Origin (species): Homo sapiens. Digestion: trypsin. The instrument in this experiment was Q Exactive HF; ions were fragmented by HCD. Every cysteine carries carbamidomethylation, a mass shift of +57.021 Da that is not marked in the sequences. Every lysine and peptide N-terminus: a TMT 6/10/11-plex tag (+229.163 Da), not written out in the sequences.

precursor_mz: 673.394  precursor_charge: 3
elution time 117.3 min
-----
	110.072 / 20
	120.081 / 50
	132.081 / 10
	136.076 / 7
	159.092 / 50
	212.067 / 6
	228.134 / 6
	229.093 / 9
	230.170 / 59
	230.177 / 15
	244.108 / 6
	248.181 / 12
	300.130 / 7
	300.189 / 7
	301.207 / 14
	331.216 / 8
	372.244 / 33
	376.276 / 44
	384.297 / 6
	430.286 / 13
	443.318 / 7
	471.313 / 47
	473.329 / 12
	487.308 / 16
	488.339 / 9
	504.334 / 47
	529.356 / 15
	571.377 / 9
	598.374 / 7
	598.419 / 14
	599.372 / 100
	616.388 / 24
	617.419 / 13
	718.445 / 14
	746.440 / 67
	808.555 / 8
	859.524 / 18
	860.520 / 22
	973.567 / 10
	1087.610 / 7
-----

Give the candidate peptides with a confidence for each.
* AAVQFLNNAWGIQK (99%)

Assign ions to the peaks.
  120.081 imm. F
  159.092 imm. W
  228.134 int. VQ
  229.093 int. NN
  230.170 tag ion
  244.108 int. WG
  300.130 int. NNA
  301.207 b1
  372.244 b2
  376.276 y1
  443.318 a3
  471.313 b3
  487.308 y2-NH3
  504.334 y2
  571.377 a4
  599.372 b4
  617.419 y3
  718.445 a5
  746.440 b5
  859.524 b6
  860.520 y5
  973.567 b7
  1087.610 b8

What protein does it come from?
U3 small nucleolar RNA-associated protein NOL7 (NOL7, Q9UMY1), residues 224 to 237.

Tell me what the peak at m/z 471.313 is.
m/z 471.313 is identified as b3, representing the first 3 residues (AAV), charge 1+.